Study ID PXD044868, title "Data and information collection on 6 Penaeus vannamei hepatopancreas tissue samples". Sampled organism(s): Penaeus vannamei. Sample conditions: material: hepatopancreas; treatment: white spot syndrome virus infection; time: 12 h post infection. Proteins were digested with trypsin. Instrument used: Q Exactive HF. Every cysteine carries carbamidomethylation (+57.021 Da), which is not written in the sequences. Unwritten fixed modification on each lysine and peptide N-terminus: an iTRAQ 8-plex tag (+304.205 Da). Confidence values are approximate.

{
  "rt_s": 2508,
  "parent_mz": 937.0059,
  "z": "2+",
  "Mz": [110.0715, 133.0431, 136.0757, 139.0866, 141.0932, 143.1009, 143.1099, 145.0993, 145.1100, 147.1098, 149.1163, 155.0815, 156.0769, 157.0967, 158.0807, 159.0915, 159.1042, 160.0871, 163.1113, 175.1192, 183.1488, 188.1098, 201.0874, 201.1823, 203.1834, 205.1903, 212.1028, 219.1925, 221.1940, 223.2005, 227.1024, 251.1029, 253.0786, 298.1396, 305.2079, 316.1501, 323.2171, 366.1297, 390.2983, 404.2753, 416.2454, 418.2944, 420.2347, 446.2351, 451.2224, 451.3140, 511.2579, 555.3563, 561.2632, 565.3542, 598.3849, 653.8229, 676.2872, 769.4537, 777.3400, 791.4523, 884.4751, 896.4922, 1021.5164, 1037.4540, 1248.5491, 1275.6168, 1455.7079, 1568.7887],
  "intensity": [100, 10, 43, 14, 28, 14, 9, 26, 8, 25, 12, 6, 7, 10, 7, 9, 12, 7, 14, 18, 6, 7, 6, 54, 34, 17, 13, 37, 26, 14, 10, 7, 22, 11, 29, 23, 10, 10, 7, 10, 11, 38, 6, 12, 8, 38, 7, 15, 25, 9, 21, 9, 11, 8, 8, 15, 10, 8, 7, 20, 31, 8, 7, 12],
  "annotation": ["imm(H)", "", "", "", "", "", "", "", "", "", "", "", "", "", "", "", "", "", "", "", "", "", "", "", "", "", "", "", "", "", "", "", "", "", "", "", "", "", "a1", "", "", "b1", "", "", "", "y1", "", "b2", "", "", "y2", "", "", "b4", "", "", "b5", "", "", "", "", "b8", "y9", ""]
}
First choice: LHVDDFEDFK (99%)
Modifications: only the fixed ones
Formula: C72[13C]14H129N19[15N]2O25
Mass error: +5.0 ppm
Share of listed intensity explained: 23%
Protein match: Laminin subunit alpha (C7M84_002668, A0A423TQC0)
Position in protein: 2976-2985
Taxon: Penaeus vannamei
Residues whose order the peaks leave open: V3-D4, F6-D8